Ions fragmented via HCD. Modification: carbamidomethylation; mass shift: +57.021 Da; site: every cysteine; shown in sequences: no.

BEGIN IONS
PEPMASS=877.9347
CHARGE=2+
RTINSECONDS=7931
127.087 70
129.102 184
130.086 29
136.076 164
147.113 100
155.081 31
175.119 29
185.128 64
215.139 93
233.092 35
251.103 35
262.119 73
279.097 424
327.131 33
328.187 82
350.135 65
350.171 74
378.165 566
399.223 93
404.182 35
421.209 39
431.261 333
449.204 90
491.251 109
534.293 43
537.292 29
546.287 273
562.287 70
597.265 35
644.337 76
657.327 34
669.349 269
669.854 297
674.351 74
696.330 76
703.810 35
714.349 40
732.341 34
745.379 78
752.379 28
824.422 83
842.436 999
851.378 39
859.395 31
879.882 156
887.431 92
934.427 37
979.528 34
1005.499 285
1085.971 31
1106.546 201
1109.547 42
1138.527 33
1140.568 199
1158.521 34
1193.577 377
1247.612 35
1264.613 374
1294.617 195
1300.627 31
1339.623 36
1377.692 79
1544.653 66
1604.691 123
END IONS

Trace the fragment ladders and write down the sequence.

Precursor m/z = 877.9347, charge = 2+, neutral mass = 1753.855 Da.

Series: y; read from: C-terminus; start: water plus a proton (19.018):
y1 147.113: +128.095 = K
y 431.261: +284.148 = a gap that fits Q + R (order open)
y 546.287: +115.026 = tentatively D
y 674.351: +128.064 = Q
y 745.379: +71.028 = A
y 842.436: +97.057 = P
y 1005.499: +163.063 = Y
y 1106.546: +101.047 = T
y 1193.577: +87.031 = S
y 1264.613: +71.036 = A
y 1377.692: +113.079 = L/I
How far from the last y ion to MH+? 377.17 = a gap that this step does not resolve

b ladder as read from the N-terminus, with a proton (1.007) as the base:
b2 279.097: +278.090 = a gap that fits D + Y, or F + M, or M + M(+15.99) (order open)
b3 378.165: +99.068 = V
b4 491.251: +113.086 = L/I
b5 562.287: +71.036 = A

Partial sequence: [278.090 Da]VLASTYPAQ[115.026 Da][284.148 Da]K. I and L are not distinguished.

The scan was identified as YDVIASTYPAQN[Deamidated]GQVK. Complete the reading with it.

The gap of 278.090 is YD, calculated 278.090.
The gap of 115.026 is N[Deamidated], calculated 115.027.
The gap of 284.148 is GQV, calculated 284.148.
Total: 1753.852 Da calculated, 1753.855 Da from the precursor.

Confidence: 99%
Matched peaks:
y1-H2O 129.102
y1-NH3 130.086
immonium Y 136.076
y1 147.113
int IA 185.128
a2 251.103
b2 279.097
int DVI 328.187
a3 350.171
b3 378.165
int DVIA 399.223
y4 431.261
int STYP 449.204
b4 491.251
a5 534.293
y5 546.287
b5 562.287
int PAQN[Deamidated]GQ 597.265
y6 674.351
y7 745.379
y8 842.436
y9 1005.499
y10 1106.546
y11 1193.577
y12 1264.613
y13 1377.692